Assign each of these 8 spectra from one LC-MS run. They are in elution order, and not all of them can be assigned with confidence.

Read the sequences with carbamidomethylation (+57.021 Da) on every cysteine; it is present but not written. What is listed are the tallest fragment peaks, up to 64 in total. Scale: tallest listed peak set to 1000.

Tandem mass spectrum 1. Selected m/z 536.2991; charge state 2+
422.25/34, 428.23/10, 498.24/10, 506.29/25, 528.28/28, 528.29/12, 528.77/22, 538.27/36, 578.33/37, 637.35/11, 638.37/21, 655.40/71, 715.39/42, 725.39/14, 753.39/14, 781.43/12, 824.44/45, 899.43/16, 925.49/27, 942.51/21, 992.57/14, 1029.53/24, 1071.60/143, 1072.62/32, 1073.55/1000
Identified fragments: y8(2+) = 422.25 | y6 = 578.33 | y7 = 715.39 | b9 = 925.49 | precursor = 1071.60
Peptide matches:
1. LDKHAAAFAK (90%)
Cleavages seen: 4 of 9
Observed mass: 1070.584 Da

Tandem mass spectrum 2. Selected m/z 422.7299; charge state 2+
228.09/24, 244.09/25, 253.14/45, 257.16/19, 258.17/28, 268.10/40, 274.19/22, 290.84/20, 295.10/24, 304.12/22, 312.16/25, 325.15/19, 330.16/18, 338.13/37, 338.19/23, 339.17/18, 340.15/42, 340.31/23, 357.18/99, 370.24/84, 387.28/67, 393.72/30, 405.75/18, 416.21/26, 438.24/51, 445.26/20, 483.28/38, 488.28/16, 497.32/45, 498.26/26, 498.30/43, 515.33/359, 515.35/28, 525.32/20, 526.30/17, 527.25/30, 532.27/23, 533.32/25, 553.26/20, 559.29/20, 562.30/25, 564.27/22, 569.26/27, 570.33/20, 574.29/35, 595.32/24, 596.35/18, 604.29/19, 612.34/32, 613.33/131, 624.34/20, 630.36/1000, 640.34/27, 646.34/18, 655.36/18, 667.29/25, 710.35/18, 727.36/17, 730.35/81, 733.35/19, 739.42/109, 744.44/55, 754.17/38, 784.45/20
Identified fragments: DQ internal = 244.09 | y2-NH3 = 257.16 | y4(2+) = 258.17 | y2 = 274.19 | DQI internal = 357.18 | y3-NH3 = 370.24 | y3 = 387.28 | y4-H2O = 497.32 | y4-NH3 = 498.30 | y4 = 515.33 | b5-H2O = 553.26 | y5-H2O = 612.34 | y5-NH3 = 613.33 | y5 = 630.36
Peptide matches:
1. DVDQIVR (95%)
Cleavages seen: 4 of 6
Observed mass: 843.445 Da

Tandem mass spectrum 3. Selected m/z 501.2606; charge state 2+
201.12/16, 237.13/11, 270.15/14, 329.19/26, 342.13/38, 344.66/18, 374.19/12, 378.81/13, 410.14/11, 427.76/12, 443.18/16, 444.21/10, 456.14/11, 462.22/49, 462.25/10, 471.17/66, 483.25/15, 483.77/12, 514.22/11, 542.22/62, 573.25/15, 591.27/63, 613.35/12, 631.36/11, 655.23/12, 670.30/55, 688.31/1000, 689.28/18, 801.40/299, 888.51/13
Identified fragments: b2 = 201.12 | y3-H2O = 329.19 | y6(2+) = 344.66 | y4-H2O = 444.21 | y4 = 462.22 | PEDE internal = 471.17 | y5-H2O = 573.25 | y5 = 591.27 | y6-H2O = 670.30 | y6 = 688.31 | y7 = 801.40
Peptide matches:
1. SLIPEDEAK (99%)
Cleavages seen: 4 of 8
Observed mass: 1000.507 Da

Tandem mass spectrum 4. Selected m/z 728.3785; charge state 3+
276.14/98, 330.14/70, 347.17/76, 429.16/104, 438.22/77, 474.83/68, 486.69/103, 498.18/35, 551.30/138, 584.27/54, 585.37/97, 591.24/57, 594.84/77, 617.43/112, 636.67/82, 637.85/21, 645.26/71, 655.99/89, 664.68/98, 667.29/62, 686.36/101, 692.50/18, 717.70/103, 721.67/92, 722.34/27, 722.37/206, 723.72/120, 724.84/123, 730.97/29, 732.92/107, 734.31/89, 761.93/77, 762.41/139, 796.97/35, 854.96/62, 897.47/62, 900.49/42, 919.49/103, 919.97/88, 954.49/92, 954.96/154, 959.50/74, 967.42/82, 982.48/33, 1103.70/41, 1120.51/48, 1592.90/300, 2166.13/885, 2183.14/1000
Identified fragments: b2 = 276.14 | b3-NH3 = 330.14 | b3 = 347.17 | b5 = 591.24 | y18(3+) = 636.67 | b6-NH3 = 645.26 | precursor-H2O(3+) = 722.37 | y13(2+) = 732.92 | y18(2+) = 954.49 | b11-NH3 = 1120.51 | y15 = 1592.90 | precursor = 2183.14
Peptide matches:
1. QFAEDAGPLAHPVRPSSYLK (60%)
2. anything else (40%)
Observed mass: 2182.114 Da

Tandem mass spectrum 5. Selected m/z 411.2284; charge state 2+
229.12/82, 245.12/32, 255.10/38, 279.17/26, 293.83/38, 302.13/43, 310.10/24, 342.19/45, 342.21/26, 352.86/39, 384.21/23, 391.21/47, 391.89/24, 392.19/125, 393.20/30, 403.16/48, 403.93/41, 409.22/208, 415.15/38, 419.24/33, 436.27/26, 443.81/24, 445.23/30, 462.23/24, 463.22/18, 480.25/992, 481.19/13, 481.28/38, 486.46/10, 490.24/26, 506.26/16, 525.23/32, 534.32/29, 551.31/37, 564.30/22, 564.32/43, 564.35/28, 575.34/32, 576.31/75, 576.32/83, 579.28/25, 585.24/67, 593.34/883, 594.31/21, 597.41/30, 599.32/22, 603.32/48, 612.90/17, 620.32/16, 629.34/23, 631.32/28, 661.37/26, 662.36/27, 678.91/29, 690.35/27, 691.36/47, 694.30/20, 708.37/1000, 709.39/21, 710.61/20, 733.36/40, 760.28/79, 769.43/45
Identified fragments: b2 = 229.12 | y2-NH3 = 245.12 | b3 = 342.21 | y3-H2O = 391.21 | y3-NH3 = 392.19 | y3 = 409.22 | y4 = 480.25 | y5-H2O = 575.34 | y5-NH3 = 576.31 | y5 = 593.34 | y6-H2O = 690.35 | y6 = 708.37
Peptide matches:
1. LDLAFSR (98%)
Cleavages seen: 4 of 6
Observed mass: 820.442 Da

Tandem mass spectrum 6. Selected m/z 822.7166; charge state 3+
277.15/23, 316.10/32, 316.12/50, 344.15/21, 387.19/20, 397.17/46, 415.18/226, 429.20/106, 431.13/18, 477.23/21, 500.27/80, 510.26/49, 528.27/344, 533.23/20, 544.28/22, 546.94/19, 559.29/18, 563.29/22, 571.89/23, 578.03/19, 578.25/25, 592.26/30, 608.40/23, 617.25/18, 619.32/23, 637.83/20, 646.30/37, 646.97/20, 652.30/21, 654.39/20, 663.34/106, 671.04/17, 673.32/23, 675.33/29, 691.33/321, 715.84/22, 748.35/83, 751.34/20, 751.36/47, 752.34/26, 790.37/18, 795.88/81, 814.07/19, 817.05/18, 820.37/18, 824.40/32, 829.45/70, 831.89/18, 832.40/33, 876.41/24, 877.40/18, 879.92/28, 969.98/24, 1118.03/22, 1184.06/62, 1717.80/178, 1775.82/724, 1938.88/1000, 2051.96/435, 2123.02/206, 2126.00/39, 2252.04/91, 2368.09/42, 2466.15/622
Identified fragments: LY internal = 277.15 | b3 = 344.15 | a4 = 387.19 | b4-H2O = 397.17 | b4 = 415.18 | DEAL internal = 429.20 | a5 = 500.27 | b5-H2O = 510.26 | b5 = 528.27 | a6 = 663.34 | b6-H2O = 673.32 | b6 = 691.33 | b7 = 748.35 | y14(2+) = 795.88 | precursor-NH3(3+) = 817.05 | y7 = 829.45 | b9 = 876.41 | y17 = 1775.82 | y18 = 1938.88 | y19 = 2051.96 | y20 = 2123.02 | y21 = 2252.04 | precursor = 2466.15
Peptide matches:
1. VDEALYGGASYDTHGTPLTDEVR (90%)
Cleavages seen: 8 of 22
Observed mass: 2465.128 Da

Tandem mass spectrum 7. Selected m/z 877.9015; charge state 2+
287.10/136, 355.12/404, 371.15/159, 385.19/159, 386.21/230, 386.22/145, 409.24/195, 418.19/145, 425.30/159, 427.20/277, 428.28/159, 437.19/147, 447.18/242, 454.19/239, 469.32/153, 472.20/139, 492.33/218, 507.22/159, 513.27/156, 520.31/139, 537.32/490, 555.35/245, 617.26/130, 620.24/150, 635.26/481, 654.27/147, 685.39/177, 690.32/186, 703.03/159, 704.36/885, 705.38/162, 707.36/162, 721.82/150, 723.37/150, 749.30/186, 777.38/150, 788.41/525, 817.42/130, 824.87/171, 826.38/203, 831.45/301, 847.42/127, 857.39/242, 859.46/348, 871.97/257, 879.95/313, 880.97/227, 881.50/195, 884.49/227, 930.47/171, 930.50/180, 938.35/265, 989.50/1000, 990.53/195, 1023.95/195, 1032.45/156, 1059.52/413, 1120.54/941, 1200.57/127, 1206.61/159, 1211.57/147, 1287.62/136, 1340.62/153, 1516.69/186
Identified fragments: b3-H2O = 355.12 | b4 = 472.20 | b5-H2O = 617.26 | b5 = 635.26 | y6 = 704.36 | b8 = 938.35 | y9 = 989.50 | y10 = 1120.54
Peptide matches:
1. EQDVYMGDIPLMTDK (90%)
Cleavages seen: 5 of 14
Observed mass: 1753.788 Da

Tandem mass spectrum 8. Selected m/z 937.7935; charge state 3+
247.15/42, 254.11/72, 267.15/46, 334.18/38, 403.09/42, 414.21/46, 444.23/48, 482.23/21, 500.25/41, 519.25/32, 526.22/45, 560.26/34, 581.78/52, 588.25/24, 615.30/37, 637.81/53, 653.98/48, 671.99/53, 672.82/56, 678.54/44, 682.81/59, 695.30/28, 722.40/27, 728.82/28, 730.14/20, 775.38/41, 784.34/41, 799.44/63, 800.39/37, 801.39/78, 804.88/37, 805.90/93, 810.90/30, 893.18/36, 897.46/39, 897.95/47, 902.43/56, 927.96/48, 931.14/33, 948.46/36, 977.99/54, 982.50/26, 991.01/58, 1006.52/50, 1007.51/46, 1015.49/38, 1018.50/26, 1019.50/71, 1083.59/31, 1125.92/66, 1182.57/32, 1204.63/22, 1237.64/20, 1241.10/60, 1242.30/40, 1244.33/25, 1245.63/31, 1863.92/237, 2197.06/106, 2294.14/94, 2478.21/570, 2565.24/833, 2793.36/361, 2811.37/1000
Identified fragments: b2 = 247.15 | b3 = 334.18 | b5-H2O = 500.25 | y8 = 800.39 | b17(2+) = 897.46 | b19(2+) = 1006.52 | y10 = 1018.50 | y23-NH3(2+) = 1182.57 | b21 = 2197.06 | b22 = 2294.14 | y24 = 2478.21 | y25 = 2565.24 | precursor = 2811.37
Peptide matches:
1. VFSPSPEDVAWSHAVIAAFNAPENAGK (60%)
2. anything else (40%)
Observed mass: 2810.359 Da

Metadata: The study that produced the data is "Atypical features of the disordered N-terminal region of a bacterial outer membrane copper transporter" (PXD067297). Sample: Caulobacter vibrioides NA1000. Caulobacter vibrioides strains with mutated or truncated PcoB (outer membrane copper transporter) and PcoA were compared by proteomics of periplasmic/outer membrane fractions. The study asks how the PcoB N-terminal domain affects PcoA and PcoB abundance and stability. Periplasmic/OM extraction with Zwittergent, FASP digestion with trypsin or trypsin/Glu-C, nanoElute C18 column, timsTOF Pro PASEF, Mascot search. The sample: strain: NA1000; medium: PYE. Protein digestion was performed with trypsin. Acquisition was done on timsTOF Pro.